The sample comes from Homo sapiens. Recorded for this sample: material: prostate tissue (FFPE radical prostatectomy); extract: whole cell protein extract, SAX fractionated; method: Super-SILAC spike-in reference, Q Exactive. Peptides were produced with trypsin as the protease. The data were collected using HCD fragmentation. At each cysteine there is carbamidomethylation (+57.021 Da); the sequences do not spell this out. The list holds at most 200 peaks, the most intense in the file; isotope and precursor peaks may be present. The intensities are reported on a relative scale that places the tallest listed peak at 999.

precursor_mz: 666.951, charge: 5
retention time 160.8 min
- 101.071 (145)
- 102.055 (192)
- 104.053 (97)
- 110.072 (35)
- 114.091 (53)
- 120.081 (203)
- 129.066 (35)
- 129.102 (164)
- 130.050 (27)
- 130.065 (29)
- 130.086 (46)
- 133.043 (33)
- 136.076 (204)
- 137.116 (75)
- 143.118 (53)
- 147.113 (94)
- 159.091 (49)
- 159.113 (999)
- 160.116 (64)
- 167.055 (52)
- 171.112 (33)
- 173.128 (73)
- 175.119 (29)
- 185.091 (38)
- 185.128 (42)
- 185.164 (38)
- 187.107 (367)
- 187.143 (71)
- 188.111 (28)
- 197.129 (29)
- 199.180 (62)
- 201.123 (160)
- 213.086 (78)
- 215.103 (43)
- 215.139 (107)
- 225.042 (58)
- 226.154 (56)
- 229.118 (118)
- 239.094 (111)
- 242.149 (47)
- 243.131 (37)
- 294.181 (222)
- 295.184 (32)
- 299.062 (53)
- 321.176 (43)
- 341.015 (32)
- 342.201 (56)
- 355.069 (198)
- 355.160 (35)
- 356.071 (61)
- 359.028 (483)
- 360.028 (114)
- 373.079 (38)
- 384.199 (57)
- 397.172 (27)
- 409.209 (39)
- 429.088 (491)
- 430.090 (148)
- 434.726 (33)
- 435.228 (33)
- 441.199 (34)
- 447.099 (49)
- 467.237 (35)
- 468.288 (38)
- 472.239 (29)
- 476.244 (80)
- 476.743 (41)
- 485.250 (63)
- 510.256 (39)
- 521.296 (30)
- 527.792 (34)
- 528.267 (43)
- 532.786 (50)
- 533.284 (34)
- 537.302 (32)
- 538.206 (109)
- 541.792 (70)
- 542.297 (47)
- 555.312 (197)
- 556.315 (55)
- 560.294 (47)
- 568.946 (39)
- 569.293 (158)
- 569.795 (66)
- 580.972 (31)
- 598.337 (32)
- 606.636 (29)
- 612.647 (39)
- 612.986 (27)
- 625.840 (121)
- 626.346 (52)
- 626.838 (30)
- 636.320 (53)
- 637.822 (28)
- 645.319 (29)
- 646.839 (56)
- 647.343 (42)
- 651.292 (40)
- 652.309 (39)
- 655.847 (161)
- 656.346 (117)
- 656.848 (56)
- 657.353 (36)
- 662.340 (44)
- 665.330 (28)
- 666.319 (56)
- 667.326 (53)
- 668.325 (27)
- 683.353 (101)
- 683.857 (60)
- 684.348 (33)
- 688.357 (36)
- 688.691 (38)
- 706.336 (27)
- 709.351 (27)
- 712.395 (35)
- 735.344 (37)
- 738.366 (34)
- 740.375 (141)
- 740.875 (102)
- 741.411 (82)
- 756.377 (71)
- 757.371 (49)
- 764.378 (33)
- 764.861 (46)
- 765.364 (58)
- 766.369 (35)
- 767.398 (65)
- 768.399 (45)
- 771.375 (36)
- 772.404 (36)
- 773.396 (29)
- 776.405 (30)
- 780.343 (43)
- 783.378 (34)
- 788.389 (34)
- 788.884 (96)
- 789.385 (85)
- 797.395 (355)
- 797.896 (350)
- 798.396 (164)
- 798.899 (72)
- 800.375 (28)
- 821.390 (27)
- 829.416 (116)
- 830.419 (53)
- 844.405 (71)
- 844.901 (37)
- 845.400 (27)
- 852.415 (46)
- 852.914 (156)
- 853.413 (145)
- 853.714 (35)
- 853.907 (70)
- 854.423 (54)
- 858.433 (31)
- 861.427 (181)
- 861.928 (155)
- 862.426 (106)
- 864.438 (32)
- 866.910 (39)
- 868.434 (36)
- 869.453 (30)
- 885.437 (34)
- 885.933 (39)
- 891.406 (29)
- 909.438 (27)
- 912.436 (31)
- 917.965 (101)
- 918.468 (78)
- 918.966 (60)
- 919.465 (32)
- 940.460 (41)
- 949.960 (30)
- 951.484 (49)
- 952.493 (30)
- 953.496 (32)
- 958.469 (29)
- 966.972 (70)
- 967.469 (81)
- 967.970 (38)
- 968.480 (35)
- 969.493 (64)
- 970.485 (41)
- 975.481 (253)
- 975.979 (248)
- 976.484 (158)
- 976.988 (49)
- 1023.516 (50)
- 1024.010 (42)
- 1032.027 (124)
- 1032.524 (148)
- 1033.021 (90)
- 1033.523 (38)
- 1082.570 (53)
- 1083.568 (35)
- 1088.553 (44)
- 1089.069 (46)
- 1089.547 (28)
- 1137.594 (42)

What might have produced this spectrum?
SVPKEISPDTTLLDLQNNDISELRKDDFK
How sure: very high
Other possibilities: none found

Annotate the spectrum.
a2 at 159.113; b2 at 187.107; y13++ at 797.395; y13++ 13C at 797.896; y16++ at 975.481; y16++ 13C at 975.979; y2 at 294.181; imm(F) at 120.081; internal PKEIS at 555.312; imm(E) at 102.055; y14++ at 861.427; y1-H2O at 129.102; y13++ 13C2 at 798.396; internal IS at 201.123; y9++ at 569.293; y16++ 13C2 at 976.484; y14-NH3++ at 852.914; y14++ 13C at 861.928; y17++ 13C at 1032.524; y14-NH3++ 13C at 853.413; imm(Q) at 101.071; y12++ at 740.375; y17++ at 1032.027; y10++ at 625.840; internal LD at 229.118; internal TL at 215.139; y14++ 13C2 at 862.426; y12++ 13C at 740.875; y11++ at 683.353; y15++ at 917.965; y13-NH3++ at 788.884; y1 at 147.113; y17++ 13C2 at 1033.021; y13-NH3++ 13C at 789.385; b7 at 741.411; y16-NH3++ 13C at 967.469; internal PD at 213.086; y15++ 13C at 918.468; internal IS-CO at 173.128; y13++ 13C3 at 798.899; internal TL-CO at 187.143; y16-NH3++ at 966.972; y14-NH3++ 13C2 at 853.907; y9++ 13C at 569.795; a2 13C at 160.116; y15++ 13C2 at 918.966; y11++ 13C at 683.857; internal PK at 226.154; internal LLD at 342.201; internal PKEIS 13C at 556.315; y10++ 13C at 626.346; y17-NH3++ at 1023.516; y16++ 13C3 at 976.988; internal LQ at 242.149; y9-H2O++ at 560.294; y1-NH3 at 130.086; y14-H2O++ at 852.415; y18++ at 1088.553; internal PDTTL at 528.267; y9 at 1137.594; y17-NH3++ 13C at 1024.010; y3 at 409.209; y17++ 13C3 at 1033.523; y16-NH3++ 13C2 at 967.970; internal SP at 185.091; y17+++ 13C at 688.691; internal EI at 243.131; y17+++ at 688.357; y16-NH3++ 13C3 at 968.480; y13-H2O++ at 788.389; b9 at 953.496; y15++ 13C3 at 919.465; y2 13C at 295.184; internal VP at 197.129; b2 13C at 188.111